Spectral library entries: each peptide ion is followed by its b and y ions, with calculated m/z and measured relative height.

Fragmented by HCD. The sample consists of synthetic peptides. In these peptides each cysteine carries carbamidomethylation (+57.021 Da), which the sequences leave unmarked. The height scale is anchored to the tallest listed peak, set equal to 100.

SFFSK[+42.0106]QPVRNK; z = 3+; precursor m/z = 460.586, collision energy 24
> [235.108,11.0] <b2>
> [417.257,1.0] <y3>
> [456.275,5.0] <y7²⁺>
> [499.791,20.0] <y8²⁺>
> [573.325,100.0] <y9²⁺>
> [613.378,11.0] <y5>
> [646.859,4.0] <y10²⁺>
> [741.437,3.0] <y6>
> [911.542,1.0] <y7>

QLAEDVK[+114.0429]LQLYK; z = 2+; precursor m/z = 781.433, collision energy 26
> [147.113,30.0] <y1>
> [242.150,50.0] <b2>
> [310.176,51.0] <y2>
> [313.187,25.0] <b3>
> [423.260,42.0] <y3>
> [442.230,8.0] <b4>
> [503.308,7.0] <y7²⁺>
> [551.319,45.0] <y4>
> [557.257,7.0] <b5>
> [560.822,11.0] <y8²⁺>
> [625.343,11.0] <y9²⁺>
> [656.325,8.0] <b6>
> [660.862,41.0] <y10²⁺>
> [664.403,52.0] <y5>
> [717.404,14.0] <y11²⁺>
> [898.463,15.0] <b7>
> [906.541,79.0] <y6>
> [1005.609,41.0] <y7>
> [1011.547,12.0] <b8>
> [1120.636,77.0] <y8>
> [1249.679,53.0] <y9>
> [1252.690,10.0] <b10>
> [1320.716,100.0] <y10>

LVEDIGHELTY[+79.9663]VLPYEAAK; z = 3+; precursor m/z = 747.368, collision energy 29
> [147.113,2.0] <y1>
> [213.160,25.0] <b2>
> [218.150,4.0] <y2>
> [289.187,7.0] <y3>
> [339.676,12.0] <y6²⁺>
> [342.202,3.0] <b3>
> [396.219,2.0] <y7²⁺>
> [418.230,6.0] <y4>
> [447.222,1.0] <b8²⁺>
> [457.229,4.0] <b4>
> [554.288,2.0] <b10²⁺>
> [570.313,1.0] <b5>
> [581.293,5.0] <y5>
> [617.791,3.0] <y10²⁺>
> [675.802,8.0] <b11²⁺>
> [678.346,100.0] <y6>
> [725.337,1.0] <b12²⁺>
> [764.394,1.0] <b7>
> [791.430,23.0] <y7>
> [807.384,3.0] <y13²⁺>
> [835.895,8.0] <y14²⁺>
> [890.498,9.0] <y8>
> [892.437,10.0] <y15²⁺>
> [893.436,10.0] <b8>
> [949.950,11.0] <y16²⁺>
> [1014.472,37.0] <y17²⁺>
> [1064.006,11.0] <y18²⁺>
> [1107.568,6.0] <b10>
> [1133.528,6.0] <y9>
> [1234.576,5.0] <y10>
> [1347.660,3.0] <y11>
> [1350.598,11.0] <b11>
> [1449.666,8.0] <b12>
> [1476.702,1.0] <y12>
> [1562.750,2.0] <b13>

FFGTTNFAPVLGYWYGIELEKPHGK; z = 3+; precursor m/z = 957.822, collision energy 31
> [147.113,4.1] <y1>
> [204.134,12.4] <y2>
> [295.144,40.2] <b2>
> [341.193,16.5] <y3>
> [352.166,22.7] <b3>
> [438.246,86.6] <y4>
> [453.213,7.2] <b4>
> [554.311,10.3] <y10²⁺>
> [566.341,44.3] <y5>
> [635.843,15.5] <y11²⁺>
> [668.304,8.2] <b6>
> [695.383,25.8] <y6>
> [728.883,9.3] <y12²⁺>
> [808.468,25.8] <y7>
> [815.372,6.2] <b7>
> [838.925,11.3] <y14²⁺>
> [886.409,9.3] <b8>
> [895.467,22.7] <y15²⁺>
> [937.510,50.5] <y8>
> [993.528,100.0] <y17²⁺>
> [1029.046,39.2] <y18²⁺>
> [1050.594,14.4] <y9>
> [1107.616,95.9] <y10>
> [1159.602,12.4] <y20²⁺>
> [1252.636,8.2] <b12>
> [1270.679,63.9] <y11>
> [1456.758,39.2] <y12>
> [1619.822,9.3] <y13>
> [1676.843,30.9] <y14>
> [1789.927,17.5] <y15>
> [1986.048,9.3] <y17>

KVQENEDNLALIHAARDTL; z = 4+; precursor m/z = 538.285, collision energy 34
> [132.102,11.0] <y1>
> [228.171,14.0] <b2>
> [233.150,1.0] <y2>
> [243.140,3.0] <b4²⁺>
> [300.161,2.0] <b5²⁺>
> [356.229,25.0] <b3>
> [364.682,4.0] <b6²⁺>
> [392.209,100.0] <y7²⁺>
> [448.751,37.0] <y8²⁺>
> [479.217,2.0] <b8²⁺>
> [485.272,14.0] <b4>
> [504.278,5.0] <y4>
> [505.293,45.0] <y9²⁺>
> [535.759,3.0] <b9²⁺>
> [540.812,90.0] <y10²⁺>
> [575.315,19.0] <y5>
> [597.354,20.0] <y11²⁺>
> [599.315,10.0] <b5>
> [646.352,49.0] <y6>
> [654.375,14.0] <y12²⁺>
> [711.889,10.0] <y13²⁺>
> [728.357,6.0] <b6>
> [776.410,1.0] <y14²⁺>
> [783.411,46.0] <y7>
> [843.384,9.0] <b7>
> [896.495,14.0] <y8>
> [957.427,10.0] <b8>
> [1009.579,6.0] <y9>
> [1080.616,4.0] <y10>

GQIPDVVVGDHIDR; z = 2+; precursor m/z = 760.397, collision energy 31
> [175.119,11.0] <y1>
> [186.087,100.0] <b2>
> [290.146,3.0] <y2>
> [299.171,11.0] <b3>
> [403.230,2.0] <y3>
> [455.741,2.0] <y8²⁺>
> [505.275,6.0] <y9²⁺>
> [540.289,29.0] <y4>
> [562.788,2.0] <y10²⁺>
> [610.320,2.0] <b6>
> [611.315,44.0] <y11²⁺>
> [655.316,4.0] <y5>
> [667.857,6.0] <y12²⁺>
> [709.388,2.0] <b7>
> [712.337,32.0] <y6>
> [811.406,32.0] <y7>
> [910.474,25.0] <y8>
> [1009.543,13.0] <y9>
> [1124.569,8.0] <y10>
> [1221.622,68.0] <y11>
> [1334.706,2.0] <y12>

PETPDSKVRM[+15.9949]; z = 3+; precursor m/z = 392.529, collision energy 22
> [166.053,3.0] <y1>
> [227.103,11.0] <b2>
> [318.679,100.0] <y5²⁺>
> [328.150,11.0] <b3>
> [421.223,12.0] <y3>
> [424.718,10.0] <y7²⁺>
> [475.242,18.0] <y8²⁺>
> [539.763,16.0] <y9²⁺>
> [540.230,32.0] <b5>